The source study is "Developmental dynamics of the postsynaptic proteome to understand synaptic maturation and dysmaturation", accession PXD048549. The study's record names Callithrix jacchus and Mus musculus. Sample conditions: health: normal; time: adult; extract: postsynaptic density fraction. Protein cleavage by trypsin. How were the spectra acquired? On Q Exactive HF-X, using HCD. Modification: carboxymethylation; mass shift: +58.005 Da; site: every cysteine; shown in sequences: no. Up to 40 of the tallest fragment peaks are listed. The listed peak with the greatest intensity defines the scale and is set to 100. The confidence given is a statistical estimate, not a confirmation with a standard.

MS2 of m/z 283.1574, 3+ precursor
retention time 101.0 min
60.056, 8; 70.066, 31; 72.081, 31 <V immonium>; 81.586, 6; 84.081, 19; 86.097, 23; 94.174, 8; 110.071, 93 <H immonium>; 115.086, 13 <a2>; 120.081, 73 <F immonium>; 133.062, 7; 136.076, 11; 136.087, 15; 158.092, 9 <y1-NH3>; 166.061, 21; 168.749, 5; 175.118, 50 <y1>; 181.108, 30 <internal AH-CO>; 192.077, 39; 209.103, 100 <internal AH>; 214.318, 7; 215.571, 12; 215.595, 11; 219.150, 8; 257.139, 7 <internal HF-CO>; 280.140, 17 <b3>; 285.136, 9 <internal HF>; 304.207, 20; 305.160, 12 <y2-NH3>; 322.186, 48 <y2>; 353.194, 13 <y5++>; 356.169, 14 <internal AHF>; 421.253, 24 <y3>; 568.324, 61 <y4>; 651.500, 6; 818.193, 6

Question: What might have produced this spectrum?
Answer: AAHFVFR
Probability: 0.99

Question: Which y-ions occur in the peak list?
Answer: y1, y2, y3, y4 and y5.

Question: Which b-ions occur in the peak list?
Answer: b3.

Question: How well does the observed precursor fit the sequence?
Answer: Referenced to the computed m/z of 283.1573, the error is +0.4 ppm.